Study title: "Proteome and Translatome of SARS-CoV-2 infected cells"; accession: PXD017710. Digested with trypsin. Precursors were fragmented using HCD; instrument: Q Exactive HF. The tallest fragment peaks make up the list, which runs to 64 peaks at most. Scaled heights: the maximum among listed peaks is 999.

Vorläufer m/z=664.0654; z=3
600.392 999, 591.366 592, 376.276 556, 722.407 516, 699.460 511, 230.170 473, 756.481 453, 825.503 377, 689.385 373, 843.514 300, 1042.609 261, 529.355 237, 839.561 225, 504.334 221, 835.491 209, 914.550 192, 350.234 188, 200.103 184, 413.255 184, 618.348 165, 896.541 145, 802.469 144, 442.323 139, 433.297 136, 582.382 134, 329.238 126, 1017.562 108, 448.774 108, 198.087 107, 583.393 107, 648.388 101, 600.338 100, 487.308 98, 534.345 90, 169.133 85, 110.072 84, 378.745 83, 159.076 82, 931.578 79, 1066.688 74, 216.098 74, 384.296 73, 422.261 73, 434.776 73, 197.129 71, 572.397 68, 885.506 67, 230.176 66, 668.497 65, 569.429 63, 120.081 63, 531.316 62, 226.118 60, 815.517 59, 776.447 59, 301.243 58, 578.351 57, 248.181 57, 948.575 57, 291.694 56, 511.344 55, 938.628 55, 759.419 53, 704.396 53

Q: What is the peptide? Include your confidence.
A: (tmt)-VLSAVGSAQLLMSQK(tmt)
ID confidence: 99%

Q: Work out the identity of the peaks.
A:
159.076	int(SA)
198.087	int(SQ-H2O)
200.103	int(AQ)
216.098	int(SQ)
230.170	cleaved tag
301.243	a1
329.238	b1
376.276	y1
442.323	b2
487.308	y2-NH3
504.334	y2
511.344	b3-H2O
529.355	b3
572.397	a4
582.382	b4-H2O
591.366	y3
600.392	b4
699.460	b5
704.396	y4-H2O
722.407	y4
756.481	b6
815.517	a7
825.503	b7-H2O
835.491	y5
843.514	b7
896.541	b8-H2O
914.550	b8
948.575	y6
1042.609	b9
Apparently also in the isolation window: (tmt)-GMLSAITNVVQNTGK(tmt), 3+, precursor 664.38. Ions: y2 433.297, b3 531.316, y3 534.345, b4 618.348, y4 648.388, b5 689.385, y5 776.447, b6 802.469, b8 1017.562